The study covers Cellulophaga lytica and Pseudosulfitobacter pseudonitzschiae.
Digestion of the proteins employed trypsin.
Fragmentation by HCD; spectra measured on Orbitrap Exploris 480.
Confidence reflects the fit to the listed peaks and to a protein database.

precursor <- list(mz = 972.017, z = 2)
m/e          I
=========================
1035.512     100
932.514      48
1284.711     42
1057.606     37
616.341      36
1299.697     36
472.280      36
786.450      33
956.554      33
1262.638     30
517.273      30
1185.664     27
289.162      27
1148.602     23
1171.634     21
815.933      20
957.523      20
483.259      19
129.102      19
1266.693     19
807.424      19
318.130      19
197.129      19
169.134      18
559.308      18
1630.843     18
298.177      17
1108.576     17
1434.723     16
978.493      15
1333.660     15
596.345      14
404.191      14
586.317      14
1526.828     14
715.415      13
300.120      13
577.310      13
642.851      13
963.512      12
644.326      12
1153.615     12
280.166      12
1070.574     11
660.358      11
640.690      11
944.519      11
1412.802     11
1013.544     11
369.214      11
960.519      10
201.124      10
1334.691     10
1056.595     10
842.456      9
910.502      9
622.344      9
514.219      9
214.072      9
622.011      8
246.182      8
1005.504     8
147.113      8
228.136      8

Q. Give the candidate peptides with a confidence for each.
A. TSEVNLNQTGIAVVLDNR
Match confidence: 0.99
Other candidates: none

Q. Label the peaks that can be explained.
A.
ion	m/z
y2+	289.162
b3-H2O+	300.120
b3+	318.130
y3+	404.191
b5-NH3+	514.219
y4+	517.273
y5+	616.341
b6+	644.326
y6+	715.415
y7+	786.450
y9+	956.554
precursor-NH3++	963.512
y10+	1057.606
y11+	1185.664
y12+	1299.697
y13+	1412.802
y14+	1526.828

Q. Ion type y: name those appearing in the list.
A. y2, y3, y4, y5, y6, y7, y9, y10, y11, y12, y13 and y14.

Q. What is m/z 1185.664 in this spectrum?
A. The signal at m/z 1185.664 is annotated y11+: the last 11 residues (QTGIAVVLDNR), charge 1+.

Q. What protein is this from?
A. Multifunctional fusion protein (secD, F0RGC4, Cellulophaga lytica), residues 419 to 436.

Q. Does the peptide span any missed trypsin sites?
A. No site was missed.